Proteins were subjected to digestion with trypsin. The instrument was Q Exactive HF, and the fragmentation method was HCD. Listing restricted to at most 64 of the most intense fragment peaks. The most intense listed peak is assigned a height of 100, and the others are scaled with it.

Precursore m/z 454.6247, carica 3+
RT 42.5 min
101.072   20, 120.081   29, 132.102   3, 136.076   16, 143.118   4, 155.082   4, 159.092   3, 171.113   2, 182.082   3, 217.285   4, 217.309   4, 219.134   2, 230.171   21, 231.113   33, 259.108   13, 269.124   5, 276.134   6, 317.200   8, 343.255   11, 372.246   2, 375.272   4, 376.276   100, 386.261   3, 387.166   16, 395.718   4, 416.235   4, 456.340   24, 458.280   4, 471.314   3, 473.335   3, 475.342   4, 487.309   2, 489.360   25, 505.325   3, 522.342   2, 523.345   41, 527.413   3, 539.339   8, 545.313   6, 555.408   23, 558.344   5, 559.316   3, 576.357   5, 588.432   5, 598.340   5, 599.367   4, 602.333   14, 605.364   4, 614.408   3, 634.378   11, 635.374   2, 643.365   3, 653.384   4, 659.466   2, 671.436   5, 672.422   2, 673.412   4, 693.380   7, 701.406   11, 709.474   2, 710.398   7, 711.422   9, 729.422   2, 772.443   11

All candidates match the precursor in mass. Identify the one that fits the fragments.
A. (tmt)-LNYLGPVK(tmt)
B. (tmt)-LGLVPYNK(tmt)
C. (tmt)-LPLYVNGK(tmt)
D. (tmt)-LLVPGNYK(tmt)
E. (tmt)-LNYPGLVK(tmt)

Selected: D, (tmt)-LLVPGNYK(tmt). Matched b and y ions by option: 3 for A, 4 for B, 2 for C, 8 for D and 4 for E.

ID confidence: 99%
Annotation: 376.276: y1; 539.339: y2; 653.384: y3; 710.398: y4; 343.255: b1; 456.340: b2; 555.408: b3; 709.474: b5; 635.374: y3-H2O; 693.380: y4-NH3; 395.718: y5-NH3++; 527.413: a3; 269.124: internal-PGN; 136.076: imm. Y; 230.171: cleaved tag
Likely interfering peptide: (tmt)-LSDGVAVLK(tmt) [z=3] - 489.360: y2; 545.313: b3; 588.432: y3; 602.333: b4; 659.466: y4; 701.406: b5; 772.443: b6